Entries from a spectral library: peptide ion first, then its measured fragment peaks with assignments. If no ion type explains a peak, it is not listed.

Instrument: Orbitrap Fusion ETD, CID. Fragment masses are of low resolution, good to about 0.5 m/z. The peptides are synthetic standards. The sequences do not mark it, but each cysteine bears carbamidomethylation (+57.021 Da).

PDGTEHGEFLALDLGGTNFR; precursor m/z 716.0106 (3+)
436.3 85 y3
537.3 117 y4
542.5 104 b10(2+)
568.9 100 b11-H2O(2+)
577.7 257 b11(2+)
594.3 466 y5
595.4 115 y5 isotope
633.3 159 y6-H2O
634.4 395 b12(2+)
651.3 999 y6
652.3 300 y6 isotope
691.7 806 b13(2+)
694.4 74 b7
739.5 165 b14-H2O(2+)
748.6 927 b14(2+)
764.4 252 y7
765.5 77 y7 isotope
777.0 522 b15(2+)
805.4 82 b16(2+) or b8-H2O
823.5 92 b8
879.4 353 y8
880.4 131 y8 isotope
913.2 163 b18(2+)
992.5 108 y9
1154.5 83 b11
Reliability: 99%

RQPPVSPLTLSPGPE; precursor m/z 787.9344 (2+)
245.1 122 y2
285.2 66 b2
302.1 62 y3
399.1 650 y4
400.1 103 y4 isotope
486.2 210 y5
578.4 86 b5
779.1 381 p-H2O(2+)
875.5 61 b8
910.5 112 y9
911.5 69 y9 isotope
976.5 62 b9
997.5 88 y10
1072.6 63 b10-NH3
1089.6 324 b10
1090.6 213 b10 isotope
1176.7 999 b11
1177.6 713 b11 isotope
1290.6 182 y13
1291.6 93 y13 isotope
1330.6 62 b13
Reliability: 99%

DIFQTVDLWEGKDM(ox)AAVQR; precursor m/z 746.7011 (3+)
496.3 82 y9(2+)
605.3 74 b5
654.0 168 y11(2+)
670.9 872 y17(3+)
686.3 111 b6-H2O
704.4 88 b6
710.5 137 y12(2+)
768.1 306 y13(2+)
817.6 262 y14(2+)
868.1 556 y15(2+)
919.1 116 b16(2+)
932.2 470 y16(2+)
968.7 89 b17(2+)
1005.7 999 y17(2+)
Reliability: 99%